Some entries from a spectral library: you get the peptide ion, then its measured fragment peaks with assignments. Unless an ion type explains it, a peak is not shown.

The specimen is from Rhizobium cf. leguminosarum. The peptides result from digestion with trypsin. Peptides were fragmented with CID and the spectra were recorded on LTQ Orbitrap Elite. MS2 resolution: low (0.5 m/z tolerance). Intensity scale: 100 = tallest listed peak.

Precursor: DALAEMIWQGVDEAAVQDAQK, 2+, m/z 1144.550
1827.61 : 25 (b(17))
1700.61 : 19 (b(16) M+1)
1699.61 : 54 (b(16))
1657.55 : 11 (y(15))
1600.56 : 29 (b(15))
1545.75 : 24 (y(14) M+1)
1544.59 : 60 (y(14))
1529.54 : 46 (b(14))
1458.57 : 11 (b(13))
1440.58 : 10 (b(13)-H2O)
1358.48 : 17 (y(13))
1231.22 : 16 (y(12) M+1)
1230.39 : 100 (y(12))
1214.40 : 23 (b(11))
1116.40 : 13 (b(10) M+1)
1115.38 : 15 (b(10))
1097.36 : 16 (b(10)-H2O)
1074.41 : 27 (y(10))
1058.29 : 30 (b(9))
959.33 : 27 (y(9))
931.10 : 12 (b(8) M+1)
930.29 : 22 (b(8))
830.24 : 16 (y(8))
759.31 : 26 (y(7))
744.19 : 10 (b(7))
688.19 : 16 (y(6))
589.04 : 26 (y(5))
Chance of being right: 99%

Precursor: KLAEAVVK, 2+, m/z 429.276
730.36 : 19 (y(7) M+1)
729.34 : 46 (y(7))
711.36 : 10 (b(7))
617.19 : 11 (y(6) M+1)
616.22 : 34 (y(6))
612.22 : 5 (b(6))
595.18 : 3 (b(6)-NH3)
545.17 : 3 (y(5))
421.01 : 44 (prec-NH3^2+)
420.64 : 100 (prec-H2O^2+)
416.18 : 4 (y(4))
246.00 : 3 (y(2))
225.00 : 3 (b(2)-NH3)
146.86 : 2 (y(1))
Chance of being right: 98%

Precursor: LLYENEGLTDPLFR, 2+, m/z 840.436
1506.78 : 9 (b(13) M+1)
1505.76 : 10 (b(13))
1454.63 : 21 (y(12) M+1)
1453.61 : 20 (y(12))
1358.72 : 9 (b(12))
1291.61 : 16 (y(11) M+1)
1290.61 : 36 (y(11))
1161.55 : 24 (y(10))
1148.46 : 48 (b(10))
1130.53 : 16 (b(10)-H2O)
1048.50 : 19 (y(9) M+1)
1047.46 : 26 (y(9))
1034.32 : 10 (b(9) M+1)
1033.37 : 16 (b(9))
1017.52 : 12 (b(9)-NH3 M+1)
1016.45 : 21 (b(9)-NH3)
1015.40 : 9 (b(9)-H2O)
932.36 : 19 (b(8))
919.45 : 40 (y(8) M+1)
918.49 : 90 (y(8))
916.25 : 10 (b(8)-NH3 M+1)
915.37 : 27 (b(8)-NH3)
862.43 : 14 (y(7) M+1)
861.43 : 33 (y(7))
831.43 : 16 (prec-H2O^2+)
802.30 : 17 (b(7)-NH3)
783.94 : 11 (y(13)^2+)
763.36 : 10 (b(6) M+1)
762.28 : 23 (b(6))
749.35 : 33 (y(6) M+1)
748.33 : 85 (y(6))
746.13 : 10 (b(6)-NH3 M+1)
745.28 : 17 (b(6)-NH3)
727.33 : 53 (y(12)^2+)
648.20 : 26 (y(5) M+1)
647.21 : 53 (y(5))
633.31 : 10 (b(5))
616.26 : 10 (b(5)-NH3)
533.19 : 31 (y(4) M+1)
532.19 : 100 (y(4))
Chance of being right: 99%

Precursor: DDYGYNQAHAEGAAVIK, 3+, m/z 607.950
966.55 : 2 (y(10))
895.38 : 3 (y(9))
796.45 : 45 (y(15)^2+)
714.85 : 100 (y(14)^2+)
686.42 : 27 (y(13)^2+)
596.73 : 10 (y(12)-NH3^2+)
558.26 : 2 (y(6))
547.77 : 3 (y(11)^2+)
532.76 : 2 (b(9)^2+)
531.40 : 56 (y(15)^3+)
483.70 : 8 (y(10)^2+)
451.09 : 6 (b(4))
448.11 : 3 (y(9)^2+)
433.09 : 4 (b(4)-H2O)
394.00 : 6 (b(3))
230.85 : 5 (b(2))
Chance of being right: 99%

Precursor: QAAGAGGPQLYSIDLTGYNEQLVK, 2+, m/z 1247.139
1981.85 : 12 (y(17) M+1)
1980.91 : 14 (y(17))
1756.78 : 14 (y(15) M+1)
1755.77 : 19 (y(15))
1745.67 : 7 (b(18)-H2O)
1643.73 : 53 (y(14) M+1)
1642.73 : 63 (y(14))
1526.72 : 10 (b(16)-NH3)
1525.71 : 9 (b(16)-H2O)
1480.66 : 67 (y(13) M+1)
1479.70 : 100 (y(13))
1442.57 : 9 (b(15))
1425.69 : 10 (b(15)-NH3)
1393.72 : 12 (y(12) M+1)
1392.72 : 17 (y(12))
1330.53 : 8 (b(14) M+1)
1329.56 : 7 (b(14))
1312.45 : 8 (b(14)-H2O M+1)
1311.50 : 11 (b(14)-H2O)
1280.54 : 46 (y(11) M+1)
1279.53 : 86 (y(11))
1215.41 : 9 (b(13) M+1)
1214.45 : 12 (b(13))
1197.45 : 11 (b(13)-H2O M+1)
1196.53 : 13 (b(13)-H2O)
1165.46 : 17 (y(10) M+1)
1164.54 : 34 (y(10))
1147.89 : 33 (y(22)^2+)
1111.99 : 17 (y(21)^2+)
1052.38 : 22 (y(9) M+1)
1051.43 : 40 (y(9))
1047.87 : 10 (y(19)^2+)
1015.38 : 11 (b(11) M+1)
1014.38 : 13 (b(11))
998.42 : 9 (b(11)-NH3 M+1)
997.37 : 22 (b(11)-NH3)
996.42 : 14 (b(11)-H2O)
991.12 : 12 (y(17)^2+)
951.36 : 20 (y(8) M+1)
950.45 : 57 (y(8))
893.38 : 8 (y(7))
835.27 : 26 (b(10)-NH3 M+1)
834.28 : 58 (b(10)-NH3)
833.35 : 7 (b(10)-H2O)
730.19 : 10 (y(6))
721.17 : 15 (b(9)-NH3)
496.00 : 9 (b(7)-NH3)
487.16 : 7 (y(4))
Chance of being right: 99%